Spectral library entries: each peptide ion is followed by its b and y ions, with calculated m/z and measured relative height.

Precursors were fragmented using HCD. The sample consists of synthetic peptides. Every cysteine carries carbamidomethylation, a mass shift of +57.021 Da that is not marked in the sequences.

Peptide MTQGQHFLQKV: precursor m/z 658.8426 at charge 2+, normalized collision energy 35
233.095 31 b2
246.181 100 y2
418.175 8 b4
487.324 9 y4
546.234 14 b5
593.322 8 y10++
634.392 18 y5
683.293 39 b6
771.451 14 y6
830.361 33 b7
943.445 31 b8
956.531 33 y8
1071.504 16 b9

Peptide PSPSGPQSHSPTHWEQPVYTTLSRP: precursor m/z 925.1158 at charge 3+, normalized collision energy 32
185.092 16 b2
573.336 4 y5
649.300 5 b13++
651.310 4 b7
674.383 13 y6
742.339 12 b14++
806.861 11 b15++
837.446 22 y7
870.890 26 b16++
875.401 10 b9
906.457 7 y15++
919.416 7 b17++
936.515 5 y8
949.973 7 y16++
962.433 6 b10
1033.568 100 y9
1161.626 26 y10
1174.575 7 y20++
1203.085 7 y21++
1246.601 11 y22++
1290.669 20 y11
1295.128 18 y23++
1476.748 11 y12

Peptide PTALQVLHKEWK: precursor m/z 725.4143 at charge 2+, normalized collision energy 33
147.113 42 y1
199.108 44 b2
270.145 100 b3
333.192 83 y2
383.229 42 b4
462.235 26 y3
494.801 3 b9++
511.287 40 b5
559.322 29 b10++
590.330 52 y4
590.846 12 y9++
610.356 31 b6
626.364 42 y10++
652.362 27 b11++
676.888 42 y11++
723.440 17 b7
727.389 71 y5
840.473 67 y6
860.499 26 b8
939.541 58 y7
988.594 24 b9
1067.600 46 y8
1117.636 29 b10
1180.684 34 y9
1251.721 35 y10
1303.716 8 b11
1352.769 18 y11

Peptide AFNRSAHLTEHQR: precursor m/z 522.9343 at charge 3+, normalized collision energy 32
175.119 20 y1
335.667 17 y5++
392.209 12 y6++
392.696 83 b7++
440.236 33 y3
449.238 26 b8++
460.738 11 y7++
499.762 11 b9++
569.279 28 y4
647.326 31 b6
670.327 100 y5
674.845 20 y11++
696.842 11 b12++
748.379 14 y12++
783.411 45 y6
784.385 50 b7

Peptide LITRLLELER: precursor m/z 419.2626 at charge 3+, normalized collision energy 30
175.119 9 y1
227.175 5 b2
304.162 1 y2
417.246 5 y3
464.782 3 y7++
484.324 3 b4
515.306 100 y8++
546.288 8 y4
571.848 52 y9++
597.408 2 b5
659.372 2 y5
772.456 3 y6

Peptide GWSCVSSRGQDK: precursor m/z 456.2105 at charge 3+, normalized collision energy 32
147.113 38 y1
244.108 30 b2
262.140 7 y2
389.196 11 y7++
438.730 19 y8++
518.746 32 y9++
562.262 100 y10++
690.353 9 y6
777.385 44 y7
876.453 35 y8
977.426 10 b9

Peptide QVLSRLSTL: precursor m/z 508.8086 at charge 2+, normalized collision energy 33
132.102 21 y1
228.134 8 b2
233.150 14 y2
395.245 2 y7++
443.261 10 b8++
444.779 6 y8++
589.367 5 y5
676.399 39 y6
789.483 100 y7
885.515 2 b8
888.551 13 y8

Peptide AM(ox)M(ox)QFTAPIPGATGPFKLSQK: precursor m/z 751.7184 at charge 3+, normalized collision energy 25
147.113 9 y1
424.255 4 y7++
452.766 5 y8++
494.174 5 b4
503.290 5 y9++
615.846 100 y12++
720.914 40 y14++
756.433 18 y15++
806.956 39 y16++
813.327 20 b7
847.504 7 y7
880.491 23 y17++
946.476 5 b18++
1005.573 8 y9
1023.464 19 b9
1230.684 24 y12